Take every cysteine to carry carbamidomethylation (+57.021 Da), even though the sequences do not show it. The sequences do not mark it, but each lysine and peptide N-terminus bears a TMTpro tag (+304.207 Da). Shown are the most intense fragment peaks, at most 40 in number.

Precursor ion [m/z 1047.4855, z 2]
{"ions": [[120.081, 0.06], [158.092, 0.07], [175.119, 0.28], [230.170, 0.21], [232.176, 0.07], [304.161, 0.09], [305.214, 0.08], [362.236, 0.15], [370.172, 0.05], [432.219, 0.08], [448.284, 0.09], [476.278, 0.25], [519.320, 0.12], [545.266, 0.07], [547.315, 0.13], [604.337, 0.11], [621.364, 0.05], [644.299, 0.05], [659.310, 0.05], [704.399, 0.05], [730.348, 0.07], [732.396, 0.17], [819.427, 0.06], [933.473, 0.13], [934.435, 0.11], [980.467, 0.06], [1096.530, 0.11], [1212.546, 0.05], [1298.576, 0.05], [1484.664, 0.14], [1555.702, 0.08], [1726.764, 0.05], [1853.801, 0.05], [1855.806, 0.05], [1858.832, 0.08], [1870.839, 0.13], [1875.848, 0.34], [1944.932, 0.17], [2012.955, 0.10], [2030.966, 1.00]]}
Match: GNAGQSNYGFANSAM(ox)ER - 99%
PTMs: oxidation on M15
Monoisotopic mass: 2092.9557 Da
Mass error: +0.4 ppm
Cleavages seen: 10 of 16
Observed mass: 2092.956 Da
Identified fragments: 175.119 -> y1 | 304.161 -> y2 | 362.236 -> b1 | 476.278 -> b2 | 547.315 -> b3 | 604.337 -> b4 | 732.396 -> b5 | 819.427 -> b6 | 933.473 -> b7 | 1096.530 -> b8 | 158.092 -> y1-NH3 | 545.266 -> y5-CH4SO | 659.310 -> y6-CH4SO | 730.348 -> y7-CH4SO | 934.435 -> y9-CH4SO | 1298.576 -> y12-CH4SO | 1555.702 -> b13-NH3 | 448.284 -> a2 | 519.320 -> a3 | 704.399 -> a5 | 120.081 -> imm. F | 305.214 -> cleaved tag

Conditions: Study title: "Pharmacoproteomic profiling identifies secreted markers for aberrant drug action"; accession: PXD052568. Species of origin: Homo sapiens. The study profiled the effects of 46 drugs and 8 tool compounds with different levels of liver-injury concern on the secretome of HepaRG hepatocyte-like cells, using TMT-based proteomics. Intracellular thermal proteome profiling was used to link dysregulated mechanisms to extracellular markers. Sample details: strain: HepaRG. Cleavage enzyme: trypsin.